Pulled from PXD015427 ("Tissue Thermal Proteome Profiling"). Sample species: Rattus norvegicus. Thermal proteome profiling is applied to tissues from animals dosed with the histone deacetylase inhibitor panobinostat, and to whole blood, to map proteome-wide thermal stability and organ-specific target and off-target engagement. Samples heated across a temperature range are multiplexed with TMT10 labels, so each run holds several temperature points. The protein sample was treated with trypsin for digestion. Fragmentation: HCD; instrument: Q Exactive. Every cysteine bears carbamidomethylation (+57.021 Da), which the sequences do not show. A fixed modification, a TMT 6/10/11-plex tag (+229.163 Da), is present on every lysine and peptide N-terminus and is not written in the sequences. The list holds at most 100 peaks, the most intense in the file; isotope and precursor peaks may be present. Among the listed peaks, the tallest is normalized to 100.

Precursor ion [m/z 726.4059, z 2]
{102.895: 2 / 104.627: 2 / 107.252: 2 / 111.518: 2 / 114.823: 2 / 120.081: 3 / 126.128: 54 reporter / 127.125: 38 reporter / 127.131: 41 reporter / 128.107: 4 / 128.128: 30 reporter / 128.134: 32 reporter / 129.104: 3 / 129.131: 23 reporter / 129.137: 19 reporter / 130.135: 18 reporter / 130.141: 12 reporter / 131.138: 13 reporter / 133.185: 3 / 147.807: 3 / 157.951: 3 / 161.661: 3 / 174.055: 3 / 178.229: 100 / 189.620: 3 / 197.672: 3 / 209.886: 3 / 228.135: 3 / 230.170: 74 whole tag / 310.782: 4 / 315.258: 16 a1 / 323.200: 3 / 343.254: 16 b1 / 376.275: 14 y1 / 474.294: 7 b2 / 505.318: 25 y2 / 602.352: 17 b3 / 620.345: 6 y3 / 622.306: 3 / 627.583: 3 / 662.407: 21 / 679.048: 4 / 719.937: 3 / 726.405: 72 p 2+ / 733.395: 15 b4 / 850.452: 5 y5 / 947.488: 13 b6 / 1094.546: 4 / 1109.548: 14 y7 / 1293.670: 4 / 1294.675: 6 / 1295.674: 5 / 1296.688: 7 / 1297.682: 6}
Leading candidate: IMQMVDEK (0.99)
Modifications: only the fixed ones
Formula: C57[13C]8H112N12[15N]2O18S2
Precursor error: +3.0 ppm
Share of listed intensity explained: 72%
Cleavages seen: 7 of 7
Protein's organism: Rattus norvegicus
Measured neutral mass: 1450.797 Da